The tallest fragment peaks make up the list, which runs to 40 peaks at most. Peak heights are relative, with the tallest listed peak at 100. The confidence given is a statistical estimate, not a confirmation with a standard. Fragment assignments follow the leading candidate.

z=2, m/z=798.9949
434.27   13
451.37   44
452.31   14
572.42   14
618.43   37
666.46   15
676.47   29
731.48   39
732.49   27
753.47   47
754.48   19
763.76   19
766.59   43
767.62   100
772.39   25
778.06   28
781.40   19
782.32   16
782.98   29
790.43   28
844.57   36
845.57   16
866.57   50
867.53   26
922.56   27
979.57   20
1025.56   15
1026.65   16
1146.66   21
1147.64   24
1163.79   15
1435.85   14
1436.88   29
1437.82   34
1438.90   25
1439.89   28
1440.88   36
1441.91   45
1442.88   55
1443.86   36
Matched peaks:
- 434.27: b1
- 451.37: y1
- 452.31: y1 isotope
- 618.43: b3
- 666.46: y3
- 731.48: b4
- 753.47: y4
- 754.48: y4 isotope
- 844.57: b5
- 845.57: b5 isotope
- 866.57: y5
- 867.53: y5 isotope
- 979.57: y6
- 1146.66: b8
- 1163.79: y8
Peptide: [TMTpro]-EALIISNTK[TMTpro]
ID confidence: 0.99
Modifications: a TMTpro tag on the N-terminus and a TMTpro tag on K9 | Chemical formula: C59[13C]14H127N13[15N]4O21 | Theoretical neutral mass: 1595.9744 Da | Precursor error: +0.6 ppm | Bond coverage: 6 of 8 | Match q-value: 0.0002 | Species: Homo sapiens | Residues whose order the peaks leave open: A2-L3, N7-T8

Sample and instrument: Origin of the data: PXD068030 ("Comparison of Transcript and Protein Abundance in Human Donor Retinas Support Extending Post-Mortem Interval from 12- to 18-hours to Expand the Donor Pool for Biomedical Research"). The sample is from Homo sapiens. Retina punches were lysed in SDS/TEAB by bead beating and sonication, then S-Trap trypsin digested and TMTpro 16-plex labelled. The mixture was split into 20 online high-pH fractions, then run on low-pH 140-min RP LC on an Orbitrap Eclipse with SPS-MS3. Sample conditions: material: retina (macular punch inferior to fovea); mixed in multiplex: post-mortem interval 12 h and 18 h, 7 donors; fraction: high pH fraction 29% acetonitrile. Proteolysis was carried out with trypsin. Precursors were fragmented using CID; instrument: Orbitrap Eclipse. Expect fragment mass errors of up to 0.5 m/z.